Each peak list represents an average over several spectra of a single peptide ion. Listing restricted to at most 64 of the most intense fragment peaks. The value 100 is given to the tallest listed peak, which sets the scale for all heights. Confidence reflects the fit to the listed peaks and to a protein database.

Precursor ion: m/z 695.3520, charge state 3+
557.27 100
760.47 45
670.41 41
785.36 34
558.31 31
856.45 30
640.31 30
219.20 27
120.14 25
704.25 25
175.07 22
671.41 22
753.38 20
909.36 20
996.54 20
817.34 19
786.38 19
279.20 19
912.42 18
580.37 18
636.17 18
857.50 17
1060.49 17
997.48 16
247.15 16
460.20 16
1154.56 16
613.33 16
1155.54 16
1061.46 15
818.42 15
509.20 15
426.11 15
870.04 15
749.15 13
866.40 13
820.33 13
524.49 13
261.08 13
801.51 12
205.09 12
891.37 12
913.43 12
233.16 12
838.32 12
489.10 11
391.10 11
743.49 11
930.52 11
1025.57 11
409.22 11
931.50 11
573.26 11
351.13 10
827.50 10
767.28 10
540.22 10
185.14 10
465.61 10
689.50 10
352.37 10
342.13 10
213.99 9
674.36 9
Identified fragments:
120.14: imm. F
175.07: y1
219.20: a2
247.15: b2
279.20: y4++
409.22: y6++ or y3-NH3
426.11: y3
540.22: y4-NH3
557.27: y4
558.31: y4 M+1
689.50: precursor-H2O+++
704.25: y5
801.51: y13++
817.34: y6
870.04: y14++
912.42: b8 or y7-H2O
930.52: y7
1025.57: b9
1154.56: b10
Potential peptides:
1. FVVHNVSELELLM(+15.99)MHNR: fair, 80%
2. FVVHNVSELELLMM(+15.99)HNR: speculative, 15%

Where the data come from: Taxonomy: Zea mays. Note that fragmentation was by HCD. The fragment scans are low resolution (about ±0.5 m/z).